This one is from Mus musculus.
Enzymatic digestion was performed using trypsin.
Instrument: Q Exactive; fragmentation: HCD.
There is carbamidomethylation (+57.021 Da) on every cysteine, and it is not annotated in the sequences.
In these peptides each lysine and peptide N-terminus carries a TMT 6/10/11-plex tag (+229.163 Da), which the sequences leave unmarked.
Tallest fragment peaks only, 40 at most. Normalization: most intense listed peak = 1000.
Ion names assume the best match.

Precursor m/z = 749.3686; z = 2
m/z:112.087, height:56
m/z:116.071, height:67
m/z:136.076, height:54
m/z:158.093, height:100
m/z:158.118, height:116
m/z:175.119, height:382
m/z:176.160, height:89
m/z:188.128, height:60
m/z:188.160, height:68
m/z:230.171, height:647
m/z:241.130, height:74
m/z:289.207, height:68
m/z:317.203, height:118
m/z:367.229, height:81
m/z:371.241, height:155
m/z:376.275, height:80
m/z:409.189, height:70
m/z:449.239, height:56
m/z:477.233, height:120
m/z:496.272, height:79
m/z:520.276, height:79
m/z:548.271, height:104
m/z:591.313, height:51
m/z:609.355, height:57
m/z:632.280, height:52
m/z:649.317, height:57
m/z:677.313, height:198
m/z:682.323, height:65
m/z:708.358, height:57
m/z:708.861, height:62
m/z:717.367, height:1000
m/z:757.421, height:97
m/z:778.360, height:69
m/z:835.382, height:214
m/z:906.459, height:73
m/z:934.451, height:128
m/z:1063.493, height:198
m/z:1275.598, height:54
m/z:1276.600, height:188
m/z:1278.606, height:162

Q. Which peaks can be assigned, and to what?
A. Imm-R-NH3 = 112.087, y1-NH3+ = 158.093, y1+ = 175.119, cleaved tag = 230.171, a1+ = 289.207, b1+ = 317.203, y3-CH4SO+ = 371.241, a2+ = 449.239, b2+ = 477.233, a3+ = 520.276, b3+ = 548.271, a4+ = 649.317, b4+ = 677.313, p-CH4SO++ = 717.367, y7-CH4SO+ = 757.421, b5+ = 778.360, b6+ = 835.382, a7+ = 906.459, b7+ = 934.451, b8+ = 1063.493

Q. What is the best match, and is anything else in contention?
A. SCAETGVELM(ox)R (confidence 99%)

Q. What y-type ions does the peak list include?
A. y1.

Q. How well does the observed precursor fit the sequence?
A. From the calculated m/z, 749.3656, an error of +4.0 ppm follows.

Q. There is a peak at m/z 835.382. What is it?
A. The ion observed at m/z 835.382 is b6+. It represents the first 6 residues (SCAETG), charge 1+.